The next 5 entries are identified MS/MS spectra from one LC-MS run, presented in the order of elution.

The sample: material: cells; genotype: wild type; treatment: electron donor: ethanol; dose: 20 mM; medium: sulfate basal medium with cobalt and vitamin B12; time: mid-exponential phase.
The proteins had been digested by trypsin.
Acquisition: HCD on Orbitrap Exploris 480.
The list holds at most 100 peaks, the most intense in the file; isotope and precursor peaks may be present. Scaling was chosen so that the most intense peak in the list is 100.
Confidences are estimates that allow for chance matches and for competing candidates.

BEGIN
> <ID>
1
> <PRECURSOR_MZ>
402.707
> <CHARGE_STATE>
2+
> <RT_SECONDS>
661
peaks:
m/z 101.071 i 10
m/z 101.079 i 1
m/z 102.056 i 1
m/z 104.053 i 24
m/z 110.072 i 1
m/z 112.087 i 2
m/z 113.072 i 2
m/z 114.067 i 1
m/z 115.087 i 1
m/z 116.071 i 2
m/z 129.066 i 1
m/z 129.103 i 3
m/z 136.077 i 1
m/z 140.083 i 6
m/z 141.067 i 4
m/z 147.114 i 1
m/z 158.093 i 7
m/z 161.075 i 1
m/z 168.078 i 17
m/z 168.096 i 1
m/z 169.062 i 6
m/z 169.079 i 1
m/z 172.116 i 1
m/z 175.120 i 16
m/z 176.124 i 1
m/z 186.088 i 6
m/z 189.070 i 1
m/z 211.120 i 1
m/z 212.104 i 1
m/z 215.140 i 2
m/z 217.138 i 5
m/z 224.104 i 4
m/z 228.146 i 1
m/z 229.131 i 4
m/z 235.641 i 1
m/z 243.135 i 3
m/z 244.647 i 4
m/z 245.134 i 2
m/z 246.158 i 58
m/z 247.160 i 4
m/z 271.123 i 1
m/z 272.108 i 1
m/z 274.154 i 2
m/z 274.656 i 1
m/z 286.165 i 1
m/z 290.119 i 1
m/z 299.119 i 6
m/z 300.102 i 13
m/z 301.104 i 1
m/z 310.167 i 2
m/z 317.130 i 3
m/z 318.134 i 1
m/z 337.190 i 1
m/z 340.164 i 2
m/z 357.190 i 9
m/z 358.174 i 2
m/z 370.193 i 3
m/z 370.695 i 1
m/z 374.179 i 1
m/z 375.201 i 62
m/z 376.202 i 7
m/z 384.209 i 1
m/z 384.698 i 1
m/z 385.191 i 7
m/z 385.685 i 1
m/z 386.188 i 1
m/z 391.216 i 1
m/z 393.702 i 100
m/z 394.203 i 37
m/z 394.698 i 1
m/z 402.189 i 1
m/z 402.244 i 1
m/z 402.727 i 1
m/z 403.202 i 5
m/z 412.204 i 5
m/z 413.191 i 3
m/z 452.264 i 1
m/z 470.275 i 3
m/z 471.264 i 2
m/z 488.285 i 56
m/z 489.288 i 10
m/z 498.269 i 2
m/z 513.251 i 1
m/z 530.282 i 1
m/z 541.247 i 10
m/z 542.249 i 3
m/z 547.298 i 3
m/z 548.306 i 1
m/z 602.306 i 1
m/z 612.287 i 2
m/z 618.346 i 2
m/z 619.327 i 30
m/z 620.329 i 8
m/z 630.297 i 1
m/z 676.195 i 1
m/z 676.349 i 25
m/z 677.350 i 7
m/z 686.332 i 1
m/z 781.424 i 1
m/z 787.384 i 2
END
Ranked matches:
#1 QGMLEAR	99%
Modified residues: none
Chemical formula: C32H57N11O11S
Source protein: Transcription elongation factor GreA (greA, A0A4P6HQN0)
Residues the ladder does not order: none
Peak labels:
| m/z | ion |
|---|---|
| 101.07 | a1 |
| 102.06 | imm. E |
| 104.05 | imm. M |
| 112.09 | imm. R-NH3 |
| 158.09 | a2 |
| 161.08 | int(GM-CO) |
| 168.08 | b2-H2O |
| 169.06 | b2-NH3 |
| 169.08 | b2-H2O isotope |
| 175.12 | y1 |
| 176.12 | y1 isotope |
| 186.09 | b2 |
| 189.07 | int(GM) |
| 215.14 | int(LE-CO) |
| 217.14 | int(ML-CO) |
| 228.15 | y2-H2O |
| 229.13 | y2-NH3 |
| 235.64 | y4-H2O++ |
| 243.14 | int(LE) |
| 244.65 | y4++ |
| 245.13 | int(ML) |
| 246.16 | y2 |
| 247.16 | y2 isotope |
| 299.12 | b3-H2O |
| 300.10 | b3-NH3 |
| 301.10 | b3-NH3 isotope |
| 310.17 | y5++ |
| 317.13 | b3 |
| 318.13 | b3 isotope |
| 357.19 | y3-H2O |
| 358.17 | y3-NH3 |
| 374.18 | int(MLE) |
| 375.20 | y3 |
| 376.20 | y3 isotope |
| 393.70 | parent-H2O++ |
| 394.20 | parent-H2O++ isotope |
| 412.20 | b4-H2O |
| 413.19 | b4-NH3 |
| 470.28 | y4-H2O |
| 488.29 | y4 |
| 489.29 | y4 isotope |
| 541.25 | b5-H2O |
| 542.25 | b5-H2O isotope |
| 602.31 | y5-NH3 |
| 612.29 | b6-H2O |
| 619.33 | y5 |
| 620.33 | y5 isotope |
| 630.30 | b6 |
| 676.35 | y6 |
| 677.35 | y6 isotope |

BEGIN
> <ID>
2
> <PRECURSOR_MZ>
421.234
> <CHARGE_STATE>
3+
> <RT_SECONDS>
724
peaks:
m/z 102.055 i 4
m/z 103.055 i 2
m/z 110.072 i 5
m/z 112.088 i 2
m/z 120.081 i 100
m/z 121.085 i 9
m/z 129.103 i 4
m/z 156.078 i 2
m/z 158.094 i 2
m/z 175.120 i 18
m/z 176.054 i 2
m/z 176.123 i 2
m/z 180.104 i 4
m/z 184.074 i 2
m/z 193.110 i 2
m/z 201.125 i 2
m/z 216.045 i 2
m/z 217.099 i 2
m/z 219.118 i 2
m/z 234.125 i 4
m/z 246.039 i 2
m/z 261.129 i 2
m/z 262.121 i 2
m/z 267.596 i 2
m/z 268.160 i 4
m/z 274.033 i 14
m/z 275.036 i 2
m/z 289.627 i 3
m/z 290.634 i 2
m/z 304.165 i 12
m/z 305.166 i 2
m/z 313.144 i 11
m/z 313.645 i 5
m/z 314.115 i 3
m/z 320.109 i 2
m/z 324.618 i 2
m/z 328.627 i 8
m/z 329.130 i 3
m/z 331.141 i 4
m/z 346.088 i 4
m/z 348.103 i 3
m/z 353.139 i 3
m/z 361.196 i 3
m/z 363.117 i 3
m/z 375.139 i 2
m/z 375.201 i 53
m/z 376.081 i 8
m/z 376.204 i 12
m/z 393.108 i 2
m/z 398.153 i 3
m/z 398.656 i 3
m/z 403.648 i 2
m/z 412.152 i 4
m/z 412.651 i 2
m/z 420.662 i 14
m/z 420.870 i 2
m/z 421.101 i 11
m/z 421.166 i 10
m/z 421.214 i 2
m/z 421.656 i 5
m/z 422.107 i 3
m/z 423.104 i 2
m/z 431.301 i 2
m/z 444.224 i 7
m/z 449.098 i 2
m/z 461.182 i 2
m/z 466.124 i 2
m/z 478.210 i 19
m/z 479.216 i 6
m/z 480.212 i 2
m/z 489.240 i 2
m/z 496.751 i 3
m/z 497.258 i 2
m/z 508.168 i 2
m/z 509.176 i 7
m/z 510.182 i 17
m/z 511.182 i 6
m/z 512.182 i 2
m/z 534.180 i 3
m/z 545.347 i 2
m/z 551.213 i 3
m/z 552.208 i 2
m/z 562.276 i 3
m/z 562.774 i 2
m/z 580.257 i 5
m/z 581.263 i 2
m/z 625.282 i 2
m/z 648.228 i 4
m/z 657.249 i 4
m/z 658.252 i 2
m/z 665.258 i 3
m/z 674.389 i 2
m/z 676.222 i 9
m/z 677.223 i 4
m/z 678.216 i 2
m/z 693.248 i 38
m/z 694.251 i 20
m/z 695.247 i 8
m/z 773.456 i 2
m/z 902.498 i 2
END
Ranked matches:
#1 IM(+15.99)VEVENGKVK	90%
Modified residues: oxidation on M2
Chemical formula: C54H96N14O18S
Source protein: Periplasmic [NiFe] hydrogenase large subunit (C3Y92_13770, A0A4V0YR16)
Residues the ladder does not order: I1-M2, G8-K11
Peak labels:
| m/z | ion |
|---|---|
| 102.06 | imm. E |
| 129.10 | y1-H2O |
| 261.13 | b2 |
| 431.30 | y4 |
| 489.24 | b4 |
| 545.35 | y5 |
| 674.39 | y6 |
| 773.46 | y7 |
| 902.50 | y8 |

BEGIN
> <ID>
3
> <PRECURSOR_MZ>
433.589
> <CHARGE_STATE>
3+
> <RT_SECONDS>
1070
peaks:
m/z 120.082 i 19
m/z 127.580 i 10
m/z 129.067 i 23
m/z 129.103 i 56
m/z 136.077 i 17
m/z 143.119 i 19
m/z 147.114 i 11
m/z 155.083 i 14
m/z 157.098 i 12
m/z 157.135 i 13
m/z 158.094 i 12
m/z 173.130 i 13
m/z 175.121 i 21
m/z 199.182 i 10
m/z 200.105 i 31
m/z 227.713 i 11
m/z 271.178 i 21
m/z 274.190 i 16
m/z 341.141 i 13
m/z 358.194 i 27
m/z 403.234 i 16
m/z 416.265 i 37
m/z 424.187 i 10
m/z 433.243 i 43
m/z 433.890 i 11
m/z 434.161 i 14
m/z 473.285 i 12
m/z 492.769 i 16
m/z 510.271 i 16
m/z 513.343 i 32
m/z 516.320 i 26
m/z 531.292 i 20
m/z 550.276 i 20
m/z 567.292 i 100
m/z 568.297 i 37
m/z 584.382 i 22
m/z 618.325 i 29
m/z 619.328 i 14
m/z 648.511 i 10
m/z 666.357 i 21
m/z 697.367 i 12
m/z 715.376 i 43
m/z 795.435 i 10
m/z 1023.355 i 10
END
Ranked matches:
#1 KALSIAPSDAGLR	99%
Modified residues: none
Chemical formula: C56H99N17O18
Source protein: Histidine kinase (C3Y92_18395, A0A4P6I4Z7)
Residues the ladder does not order: K1-I5, A10-L12
Peak labels:
| m/z | ion |
|---|---|
| 158.09 | y1-NH3 |
| 175.12 | y1 |
| 271.18 | y2-NH3 |
| 358.19 | y7++ |
| 416.27 | y4 |
| 513.34 | b5 |
| 531.29 | y5 |
| 584.38 | b6 |
| 618.33 | y6 |
| 619.33 | y6 isotope |
| 697.37 | y7-H2O |
| 715.38 | y7 |

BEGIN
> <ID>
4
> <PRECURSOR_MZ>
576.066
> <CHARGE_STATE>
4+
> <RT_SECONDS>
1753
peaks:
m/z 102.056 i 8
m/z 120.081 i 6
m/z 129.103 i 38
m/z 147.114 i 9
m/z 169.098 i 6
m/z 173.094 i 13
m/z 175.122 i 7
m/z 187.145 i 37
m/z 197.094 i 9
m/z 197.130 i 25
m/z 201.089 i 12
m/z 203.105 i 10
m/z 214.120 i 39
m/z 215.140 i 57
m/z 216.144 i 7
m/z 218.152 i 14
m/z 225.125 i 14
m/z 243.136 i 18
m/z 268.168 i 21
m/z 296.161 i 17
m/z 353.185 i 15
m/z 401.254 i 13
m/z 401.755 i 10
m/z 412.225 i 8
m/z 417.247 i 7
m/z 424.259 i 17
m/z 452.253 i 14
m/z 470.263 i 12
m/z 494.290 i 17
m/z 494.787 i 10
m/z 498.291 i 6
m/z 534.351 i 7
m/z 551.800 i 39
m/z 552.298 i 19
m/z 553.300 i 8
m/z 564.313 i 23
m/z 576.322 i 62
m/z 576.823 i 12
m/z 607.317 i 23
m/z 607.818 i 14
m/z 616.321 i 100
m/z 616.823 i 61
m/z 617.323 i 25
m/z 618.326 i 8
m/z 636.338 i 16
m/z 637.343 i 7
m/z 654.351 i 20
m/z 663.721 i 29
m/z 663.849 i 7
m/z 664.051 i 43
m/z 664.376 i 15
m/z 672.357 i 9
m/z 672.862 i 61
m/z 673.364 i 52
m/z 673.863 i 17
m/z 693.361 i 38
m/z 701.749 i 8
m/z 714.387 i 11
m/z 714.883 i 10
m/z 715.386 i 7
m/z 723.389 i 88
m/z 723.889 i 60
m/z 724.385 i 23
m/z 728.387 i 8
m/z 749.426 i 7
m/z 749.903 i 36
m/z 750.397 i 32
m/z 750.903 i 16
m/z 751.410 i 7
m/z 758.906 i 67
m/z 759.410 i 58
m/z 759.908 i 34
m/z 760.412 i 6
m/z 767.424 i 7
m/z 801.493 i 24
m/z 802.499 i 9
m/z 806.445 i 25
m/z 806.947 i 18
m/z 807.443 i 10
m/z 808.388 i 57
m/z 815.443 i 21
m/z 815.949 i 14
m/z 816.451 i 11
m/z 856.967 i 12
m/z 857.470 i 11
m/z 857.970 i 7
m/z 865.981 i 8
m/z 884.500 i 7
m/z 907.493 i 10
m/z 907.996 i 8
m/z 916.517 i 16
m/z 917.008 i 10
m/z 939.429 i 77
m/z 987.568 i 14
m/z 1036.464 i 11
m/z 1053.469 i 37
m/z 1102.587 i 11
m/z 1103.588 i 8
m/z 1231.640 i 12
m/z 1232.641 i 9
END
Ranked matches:
#1 ELAGVTTLATLEDADGLREKAK	99%
Modified residues: none
Chemical formula: C98H169N27O36
Source protein: Pyridine nucleotide-disulfide oxidoreductase (C3Y92_12115, A0A4P6HL50)
Residues the ladder does not order: E1-L2, A3-V5, G16-K20
Peak labels:
| m/z | ion |
|---|---|
| 102.06 | a1 |
| 129.10 | y1-H2O |
| 147.11 | y1 |
| 173.09 | int(AT) |
| 203.11 | int(TT) |
| 215.14 | a2 |
| 216.14 | a2 isotope |
| 218.15 | y2 |
| 225.13 | b2-H2O |
| 243.14 | b2 |
| 296.16 | b3-H2O |
| 353.19 | b4-H2O |
| 401.25 | y7++ |
| 401.76 | y7++ isotope |
| 452.25 | b5-H2O |
| 470.26 | b5 |
| 494.29 | y9++ |
| 494.79 | y9++ isotope |
| 551.80 | y10++ |
| 552.30 | y10++ isotope |
| 607.32 | y11-H2O++ |
| 607.82 | y11-H2O++ isotope |
| 616.32 | y11++ |
| 616.82 | y11++ isotope |
| 617.32 | y11++ 2nd isotope |
| 654.35 | b7-H2O |
| 663.85 | y12-H2O++ |
| 672.36 | b7 |
| 672.86 | y12++ |
| 673.36 | y12++ isotope |
| 673.86 | y12++ 2nd isotope |
| 714.39 | y13-H2O++ |
| 714.88 | y13-H2O++ isotope |
| 715.39 | y13-H2O++ 2nd isotope |
| 723.39 | y13++ |
| 723.89 | y13++ isotope |
| 724.39 | y13++ 2nd isotope |
| 749.90 | y14-H2O++ |
| 758.91 | y14++ |
| 759.41 | y14++ isotope |
| 759.91 | y14++ 2nd isotope |
| 760.41 | y14++ 3rd isotope |
| 767.42 | b8-H2O |
| 801.49 | y7 |
| 802.50 | y7 isotope |
| 806.45 | y15-H2O++ |
| 806.95 | y15-H2O++ isotope |
| 807.44 | y15-H2O++ 2nd isotope |
| 815.44 | y15++ |
| 815.95 | y15++ isotope |
| 816.45 | y15++ 2nd isotope |
| 856.97 | y16-H2O++ |
| 857.47 | y16-H2O++ isotope |
| 857.97 | y16-H2O++ 2nd isotope |
| 865.98 | y16++ |
| 907.49 | y17-H2O++ |
| 908.00 | y17-H2O++ isotope |
| 916.52 | y8 |
| 987.57 | y9 |
| 1102.59 | y10 |
| 1103.59 | y10 isotope |
| 1231.64 | y11 |
| 1232.64 | y11 isotope |
Probable second peptide in the scan: VNMDEFLER, charge 2, m/z 576.78; its peaks: b2 214.12, y3 417.25, y5 693.36, y6 808.39, y7 939.43, y8 1053.47

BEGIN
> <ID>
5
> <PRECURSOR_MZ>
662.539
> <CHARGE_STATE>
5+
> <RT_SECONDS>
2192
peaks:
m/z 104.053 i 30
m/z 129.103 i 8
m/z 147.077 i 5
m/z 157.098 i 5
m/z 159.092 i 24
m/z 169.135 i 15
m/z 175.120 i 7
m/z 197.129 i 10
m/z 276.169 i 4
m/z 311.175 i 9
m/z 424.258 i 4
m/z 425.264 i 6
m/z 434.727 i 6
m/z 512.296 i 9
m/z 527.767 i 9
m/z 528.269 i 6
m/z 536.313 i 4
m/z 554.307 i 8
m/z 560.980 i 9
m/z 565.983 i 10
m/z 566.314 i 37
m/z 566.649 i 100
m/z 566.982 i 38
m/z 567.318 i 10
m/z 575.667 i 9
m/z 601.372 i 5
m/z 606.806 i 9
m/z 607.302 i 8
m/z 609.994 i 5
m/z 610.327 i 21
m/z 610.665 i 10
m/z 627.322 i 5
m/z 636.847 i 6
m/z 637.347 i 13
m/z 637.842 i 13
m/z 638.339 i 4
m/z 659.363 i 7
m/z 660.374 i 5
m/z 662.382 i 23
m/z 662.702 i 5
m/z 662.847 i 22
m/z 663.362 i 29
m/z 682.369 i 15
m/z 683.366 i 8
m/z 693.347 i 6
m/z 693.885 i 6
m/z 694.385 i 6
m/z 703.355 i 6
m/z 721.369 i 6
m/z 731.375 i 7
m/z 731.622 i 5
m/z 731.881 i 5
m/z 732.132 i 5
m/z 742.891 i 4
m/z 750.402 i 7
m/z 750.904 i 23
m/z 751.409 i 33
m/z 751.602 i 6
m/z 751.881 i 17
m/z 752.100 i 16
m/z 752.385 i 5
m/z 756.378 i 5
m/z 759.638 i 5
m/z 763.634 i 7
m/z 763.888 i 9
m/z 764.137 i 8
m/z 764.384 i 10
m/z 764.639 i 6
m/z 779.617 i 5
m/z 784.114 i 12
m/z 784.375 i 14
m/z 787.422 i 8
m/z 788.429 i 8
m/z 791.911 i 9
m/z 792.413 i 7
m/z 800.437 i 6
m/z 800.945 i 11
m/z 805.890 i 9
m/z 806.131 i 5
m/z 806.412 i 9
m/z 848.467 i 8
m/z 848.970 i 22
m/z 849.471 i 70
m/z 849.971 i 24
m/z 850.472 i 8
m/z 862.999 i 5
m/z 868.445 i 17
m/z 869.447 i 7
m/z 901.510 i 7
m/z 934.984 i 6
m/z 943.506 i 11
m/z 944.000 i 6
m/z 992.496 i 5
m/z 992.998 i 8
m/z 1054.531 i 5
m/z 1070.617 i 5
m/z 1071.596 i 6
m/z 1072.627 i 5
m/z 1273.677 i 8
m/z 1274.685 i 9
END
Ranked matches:
#1 SGLELVQHRYEKEDLADISAWWQEHLR	90%
Modified residues: none
Chemical formula: C148H222N42O45
Source protein: Peptidase (C3Y92_13140, A0A4P6I2Q2)
Residues the ladder does not order: S1-L15, S19-A20, H25-L26
Peak labels:
| m/z | ion |
|---|---|
| 159.09 | imm. W |
| 175.12 | y1 |
| 425.26 | y3 |
| 434.73 | y6++ |
| 527.77 | y7++ |
| 528.27 | y7++ isotope |
| 554.31 | y4 |
| 606.81 | y9++ |
| 682.37 | y5 |
| 683.37 | y5 isotope |
| 756.38 | y12++ |
| 868.45 | y6 |
| 869.45 | y6 isotope |
| 934.98 | b16++ |
| 992.50 | b17++ |
| 993.00 | b17++ isotope |
| 1054.53 | y7 |
Probable second peptide in the scan: VGMPVNLSDGLLQFHVTR, charge 3, m/z 661.69; its peaks: b2 157.10, y2 276.17, y4 512.30, y5 659.36, y6 787.42, y9 1070.62